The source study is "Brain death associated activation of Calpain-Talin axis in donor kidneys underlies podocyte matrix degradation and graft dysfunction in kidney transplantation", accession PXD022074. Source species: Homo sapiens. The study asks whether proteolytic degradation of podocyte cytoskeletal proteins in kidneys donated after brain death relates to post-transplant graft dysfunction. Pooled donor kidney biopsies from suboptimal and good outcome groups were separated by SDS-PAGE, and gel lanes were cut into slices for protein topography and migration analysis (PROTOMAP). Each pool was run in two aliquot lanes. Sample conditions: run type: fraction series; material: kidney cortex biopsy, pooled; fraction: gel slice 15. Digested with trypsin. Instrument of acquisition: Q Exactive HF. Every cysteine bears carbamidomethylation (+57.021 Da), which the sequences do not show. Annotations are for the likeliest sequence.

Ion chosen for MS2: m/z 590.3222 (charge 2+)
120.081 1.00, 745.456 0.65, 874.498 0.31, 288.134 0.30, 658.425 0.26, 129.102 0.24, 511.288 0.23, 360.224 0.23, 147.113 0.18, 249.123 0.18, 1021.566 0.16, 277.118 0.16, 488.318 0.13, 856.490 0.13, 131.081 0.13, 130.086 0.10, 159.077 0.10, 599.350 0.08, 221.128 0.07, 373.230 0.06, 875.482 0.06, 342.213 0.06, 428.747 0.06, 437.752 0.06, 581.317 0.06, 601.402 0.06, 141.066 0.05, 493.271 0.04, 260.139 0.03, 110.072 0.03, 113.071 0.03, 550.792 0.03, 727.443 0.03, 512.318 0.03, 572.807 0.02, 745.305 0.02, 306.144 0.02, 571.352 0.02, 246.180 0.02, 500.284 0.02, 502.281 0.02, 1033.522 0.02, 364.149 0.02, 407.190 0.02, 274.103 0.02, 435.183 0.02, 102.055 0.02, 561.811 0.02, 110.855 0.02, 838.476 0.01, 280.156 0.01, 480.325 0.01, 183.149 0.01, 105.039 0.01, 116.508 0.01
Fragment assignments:
m/z 147.113: y1 +K
m/z 246.180: y2 +V
m/z 360.224: y4 +GG
m/z 488.318: y5 +K
m/z 601.402: y6 +L
m/z 658.425: y7 +G
m/z 745.456: y8 +S
m/z 373.230: y8++
m/z 874.498: y9 +E
m/z 437.752: y9++
m/z 1021.566: y10 +F
m/z 511.288: y10++
m/z 561.811: y11++ +T
m/z 159.077: b2 +GT
m/z 306.144: b3 +F
m/z 435.183: b4 +E
m/z 1033.522: b11
m/z 129.102: y1-H2O
m/z 130.086: y1-NH3
m/z 342.213: y4-H2O
m/z 727.443: y8-H2O
m/z 856.490: y9-H2O
m/z 428.747: y9-H2O++
m/z 502.281: y10-H2O++
m/z 141.066: b2-H2O
m/z 288.134: b3-H2O
m/z 131.081: a2
m/z 407.190: a4
m/z 581.317: precursor-H2O++
m/z 221.128: internal TF-CO
m/z 249.123: internal TF
m/z 274.103: internal ESG
m/z 277.118: internal FE
m/z 364.149: internal FES
m/z 102.055: imm E
m/z 120.081: imm F
Peptide candidates:
* GTFESGLKGGVK (prob. 99%)
Formula: C52H86N14O17; Theoretical neutral mass: 1178.6295 Da; Mass error: +0.3 ppm; Share of listed intensity explained: 91%; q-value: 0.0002; Protein match: Succinate--CoA ligase [ADP-forming] subunit beta, mitochondrial (SUCLA2, Q9P2R7); Position in protein: 109-120; Protein's organism: Homo sapiens